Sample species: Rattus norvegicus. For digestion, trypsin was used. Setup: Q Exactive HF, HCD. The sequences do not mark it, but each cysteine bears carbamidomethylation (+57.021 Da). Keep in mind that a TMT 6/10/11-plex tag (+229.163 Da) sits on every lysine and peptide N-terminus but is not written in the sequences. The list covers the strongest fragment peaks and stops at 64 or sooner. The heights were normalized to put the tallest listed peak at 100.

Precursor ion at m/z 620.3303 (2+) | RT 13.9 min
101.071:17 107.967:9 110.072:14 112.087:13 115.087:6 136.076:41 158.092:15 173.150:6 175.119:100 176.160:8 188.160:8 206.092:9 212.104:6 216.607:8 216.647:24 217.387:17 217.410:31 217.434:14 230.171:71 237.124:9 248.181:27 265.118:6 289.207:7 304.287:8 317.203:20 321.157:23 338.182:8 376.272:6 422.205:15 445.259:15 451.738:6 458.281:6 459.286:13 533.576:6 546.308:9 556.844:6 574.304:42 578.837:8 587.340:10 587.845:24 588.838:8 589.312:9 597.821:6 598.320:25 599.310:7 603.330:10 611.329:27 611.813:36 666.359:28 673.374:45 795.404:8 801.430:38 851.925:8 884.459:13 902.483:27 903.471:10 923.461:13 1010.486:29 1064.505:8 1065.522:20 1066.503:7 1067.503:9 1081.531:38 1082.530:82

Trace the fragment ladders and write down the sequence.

A precursor at m/z 620.3303 with charge 2+ means a neutral mass of 1238.646 Da.

y ladder from the C-terminus, baseline water + proton = 19.018:
y1 175.119: +156.101 = R
y2 338.182: +163.063 = Y
y 666.359: +328.177 = residues left unassigned
y 795.404: +129.045 = E
y 923.461: +128.057 = Q
Mass difference, last y ion to MH+: 316.19 = S with the terminal +229.16

The b ions, taken from the N-terminus, build up from a proton (1.007):
b1 317.203: +316.196 = S with the terminal +229.16
b2 445.259: +128.056 = Q
b3 574.304: +129.045 = E
b4 673.374: +99.070 = V
b5 801.430: +128.056 = Q
b6 902.483: +101.053 = T
What is left from the last b ion to MH+ less water: 319.16 = a gap that could be R + Y

Calculated mass 1238.646 Da; matched peptide SQEVQTYR.

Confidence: near certain
What each peak is: y1 = 175.119 | whole tag = 230.171 | b4 = 673.374 | b3 = 574.304 | Imm-Y = 136.076 | b5 = 801.430 | parent-17(2+) = 611.813 | y5 = 666.359 | b6 = 902.483 | parent-18(2+) = 611.329 | y2-17 = 321.157 | b1 = 317.203 | Imm-Q = 101.071 | y1-17 = 158.092 | b2 = 445.259 | y3-17 = 422.205 | b6-18 = 884.459 | y7 = 923.461 | Imm-R-17 = 112.087 | a3 = 546.308 | int TY-28 = 237.124 | y2 = 338.182 | y6 = 795.404 | a1 = 289.207 | int TY = 265.118